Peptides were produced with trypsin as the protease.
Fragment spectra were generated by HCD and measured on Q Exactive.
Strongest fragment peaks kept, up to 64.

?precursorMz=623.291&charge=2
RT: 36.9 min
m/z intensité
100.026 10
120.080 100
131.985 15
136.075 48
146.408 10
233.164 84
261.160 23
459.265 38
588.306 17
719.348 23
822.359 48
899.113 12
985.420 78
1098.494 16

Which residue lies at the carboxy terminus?
R (arginine).

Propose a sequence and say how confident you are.
FLYCMEGINR
Reliability: confident

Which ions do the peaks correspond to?
120.080 imm. F; 136.075 imm. Y; 233.164 a(2); 261.160 b(2); 459.265 y(4); 588.306 y(5); 719.348 y(6); 822.359 y(7); 985.420 y(8); 1098.494 y(9)

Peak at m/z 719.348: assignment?
m/z 719.348 is due to y(6), that is, the last 6 residues (MEGINR), charge 1+.

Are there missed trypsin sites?
Zero missed sites.

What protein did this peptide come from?
Ribulose bisphosphate carboxylase large chain (rbcL, Q9TK52), residues 222 to 231.